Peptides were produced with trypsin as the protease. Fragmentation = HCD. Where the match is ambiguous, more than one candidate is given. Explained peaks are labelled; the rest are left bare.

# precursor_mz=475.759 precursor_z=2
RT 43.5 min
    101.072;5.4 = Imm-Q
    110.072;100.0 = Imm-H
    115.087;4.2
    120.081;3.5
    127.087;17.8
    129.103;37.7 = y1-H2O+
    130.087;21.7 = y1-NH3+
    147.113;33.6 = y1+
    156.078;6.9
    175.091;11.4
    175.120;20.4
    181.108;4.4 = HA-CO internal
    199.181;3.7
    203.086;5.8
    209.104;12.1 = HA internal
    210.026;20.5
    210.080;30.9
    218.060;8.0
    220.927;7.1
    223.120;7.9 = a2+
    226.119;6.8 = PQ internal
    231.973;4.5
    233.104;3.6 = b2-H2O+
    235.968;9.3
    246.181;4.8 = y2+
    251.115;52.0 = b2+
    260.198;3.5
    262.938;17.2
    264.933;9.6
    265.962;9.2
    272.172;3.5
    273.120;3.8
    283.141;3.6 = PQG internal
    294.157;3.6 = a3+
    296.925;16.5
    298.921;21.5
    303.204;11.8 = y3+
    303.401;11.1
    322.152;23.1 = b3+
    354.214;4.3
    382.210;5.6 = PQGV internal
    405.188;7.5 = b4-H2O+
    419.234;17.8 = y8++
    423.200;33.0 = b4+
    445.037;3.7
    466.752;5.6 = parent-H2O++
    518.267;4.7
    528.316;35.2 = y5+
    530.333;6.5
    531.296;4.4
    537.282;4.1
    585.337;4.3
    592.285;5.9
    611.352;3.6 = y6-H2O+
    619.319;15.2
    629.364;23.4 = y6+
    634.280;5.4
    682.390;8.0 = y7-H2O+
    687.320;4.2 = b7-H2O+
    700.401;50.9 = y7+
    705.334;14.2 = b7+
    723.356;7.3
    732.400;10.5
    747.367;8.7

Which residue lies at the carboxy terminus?
K = lysine.

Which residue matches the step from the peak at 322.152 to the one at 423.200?
That is a gap of 101.048, so it matches threonine (T) (residue mass 101.048).

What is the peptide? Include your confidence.
1. (+42.01)-AHATPQGVK (firm, 99%)

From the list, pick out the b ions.
b2, b3, b4 and b7.

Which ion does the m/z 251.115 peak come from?
At m/z 251.115 the ion is b2+, which denotes the first 2 residues (AH), charge 1+.